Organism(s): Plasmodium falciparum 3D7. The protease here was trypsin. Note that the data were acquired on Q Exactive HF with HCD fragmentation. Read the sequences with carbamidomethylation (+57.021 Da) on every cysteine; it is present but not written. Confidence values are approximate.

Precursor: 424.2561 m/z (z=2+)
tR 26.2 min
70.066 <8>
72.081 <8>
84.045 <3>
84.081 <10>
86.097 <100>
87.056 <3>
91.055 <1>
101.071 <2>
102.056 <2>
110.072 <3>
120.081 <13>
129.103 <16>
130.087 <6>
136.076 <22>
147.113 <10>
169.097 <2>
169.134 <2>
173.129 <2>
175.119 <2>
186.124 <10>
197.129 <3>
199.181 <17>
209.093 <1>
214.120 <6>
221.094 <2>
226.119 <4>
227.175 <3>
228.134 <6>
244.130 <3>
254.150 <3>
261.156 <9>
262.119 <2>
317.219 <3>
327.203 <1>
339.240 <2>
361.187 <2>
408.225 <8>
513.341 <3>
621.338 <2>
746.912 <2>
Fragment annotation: 147.113 [y1], 261.156 [y2], 408.225 [y3], 254.150 [y4 2+], 621.338 [y5], 227.175 [b2], 129.103 [y1-H2O], 130.087 [y1-NH3], 244.130 [y2-NH3], 199.181 [a2], 186.124 [int. NV-CO], 214.120 [int. NV], 228.134 [int. LN], 262.119 [int. FN], 327.203 [int. LNV], 361.187 [int. NVF], 72.081 [imm(V)], 84.081 [imm(K-NH3)], 86.097 [imm(L/I)], 87.056 [imm(N)], 120.081 [imm(F)]
Putative peptide: LLNVFNK (high, 99%)
PTMs: none | Molecular formula: C40H66N10O10 | Backbone bonds with an ion: 5 of 6 | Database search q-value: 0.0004 | Organism: Plasmodium falciparum